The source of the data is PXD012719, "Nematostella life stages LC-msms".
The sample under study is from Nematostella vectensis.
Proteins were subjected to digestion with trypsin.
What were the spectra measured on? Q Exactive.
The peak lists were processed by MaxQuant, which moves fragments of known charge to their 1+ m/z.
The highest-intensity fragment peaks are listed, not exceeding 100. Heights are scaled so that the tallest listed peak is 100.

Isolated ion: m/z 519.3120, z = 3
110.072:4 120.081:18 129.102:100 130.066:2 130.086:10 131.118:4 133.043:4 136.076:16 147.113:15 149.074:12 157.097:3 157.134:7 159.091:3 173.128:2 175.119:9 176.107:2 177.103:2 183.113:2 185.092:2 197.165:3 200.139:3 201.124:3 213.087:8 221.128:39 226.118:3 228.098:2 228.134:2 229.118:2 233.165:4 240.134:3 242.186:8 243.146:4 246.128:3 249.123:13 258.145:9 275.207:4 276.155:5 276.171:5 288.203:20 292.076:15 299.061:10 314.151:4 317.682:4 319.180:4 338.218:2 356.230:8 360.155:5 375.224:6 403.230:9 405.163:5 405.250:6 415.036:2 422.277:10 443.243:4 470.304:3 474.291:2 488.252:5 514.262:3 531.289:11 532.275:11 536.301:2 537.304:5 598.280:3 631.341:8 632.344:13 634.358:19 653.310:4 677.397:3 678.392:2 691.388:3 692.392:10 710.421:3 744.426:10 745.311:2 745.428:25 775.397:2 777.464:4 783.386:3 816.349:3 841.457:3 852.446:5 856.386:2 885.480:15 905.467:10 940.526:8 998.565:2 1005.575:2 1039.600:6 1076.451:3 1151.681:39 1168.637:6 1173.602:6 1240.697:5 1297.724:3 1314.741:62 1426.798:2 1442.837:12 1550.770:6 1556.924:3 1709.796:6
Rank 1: LKYPDRIPVVVEK, probability 0.99
Mods: none | Elemental formula: C73H122N18O19 | Precursor mass error: +0.5 ppm | Bonds covered: 8 of 12 | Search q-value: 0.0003 | From protein: Gamma-aminobutyric acid receptor-associated protein-like 2 (NEMVEDRAFT_v1g181063, A7RRA1) | Location: 23-35 | Organism: Nematostella vectensis | Residues whose order the peaks leave open: P4-D5, R6-V9
Assignments: 129.10 y1-H2O; 1314.74 y11; 1151.68 y10; 136.08 immonium Y; 147.11 y1; 1442.84 y12; 130.09 y1-NH3; 258.15 y2-H2O; 242.19 b2; 405.25 b3; 375.22 y3; 276.16 y2; 470.30 y8(2+); 1297.72 y11-NH3; 474.29 y4; 130.07 y2-NH3(2+); 678.39 int PDRIPV